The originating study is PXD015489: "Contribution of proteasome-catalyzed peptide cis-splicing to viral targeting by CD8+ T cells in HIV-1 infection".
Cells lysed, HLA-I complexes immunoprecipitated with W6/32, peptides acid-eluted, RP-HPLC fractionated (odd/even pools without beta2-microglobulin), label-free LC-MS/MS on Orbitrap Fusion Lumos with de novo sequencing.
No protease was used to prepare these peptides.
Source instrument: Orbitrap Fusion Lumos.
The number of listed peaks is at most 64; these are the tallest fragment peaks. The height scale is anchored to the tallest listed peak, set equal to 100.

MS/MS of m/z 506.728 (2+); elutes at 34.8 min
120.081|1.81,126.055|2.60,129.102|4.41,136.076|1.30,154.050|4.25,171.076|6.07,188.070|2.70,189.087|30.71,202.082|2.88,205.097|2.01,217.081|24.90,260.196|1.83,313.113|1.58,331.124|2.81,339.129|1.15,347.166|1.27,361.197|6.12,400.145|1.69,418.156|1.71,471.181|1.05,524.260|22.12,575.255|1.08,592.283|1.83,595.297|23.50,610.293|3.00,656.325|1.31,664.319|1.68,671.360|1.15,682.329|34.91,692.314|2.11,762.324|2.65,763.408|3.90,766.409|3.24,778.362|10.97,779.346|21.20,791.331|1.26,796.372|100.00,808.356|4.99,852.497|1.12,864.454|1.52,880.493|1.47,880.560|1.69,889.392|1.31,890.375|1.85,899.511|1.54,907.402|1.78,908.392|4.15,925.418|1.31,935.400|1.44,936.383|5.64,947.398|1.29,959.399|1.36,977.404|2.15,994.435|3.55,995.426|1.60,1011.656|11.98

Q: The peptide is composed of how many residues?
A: Its length is 8 residues.

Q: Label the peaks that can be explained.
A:
136.076  imm. Y
189.087  a2
202.082  internal NS
205.097  y1
217.081  b2
313.113  b3-H2O
331.124  b3
361.197  y2
400.145  b4-H2O
418.156  b4
471.181  b5-H2O
524.260  y3
595.297  y4
664.319  y5-H2O
682.329  y5
778.362  y6-H2O
779.346  y6-NH3
791.331  b7-NH3
796.372  y6
808.356  b7
907.402  y7-H2O
908.392  y7-NH3
925.418  y7

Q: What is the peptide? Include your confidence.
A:
* SENSAYRW, 99%

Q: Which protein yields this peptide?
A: YY1-associated protein 1 (YY1AP1, Q9H869), residues 739 to 746.

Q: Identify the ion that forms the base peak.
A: You are looking at y6 at m/z 796.372, which corresponds to the last 6 residues (NSAYRW), charge 1+.

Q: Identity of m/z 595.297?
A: m/z 595.297 is identified as y4, representing the last 4 residues (AYRW), charge 1+.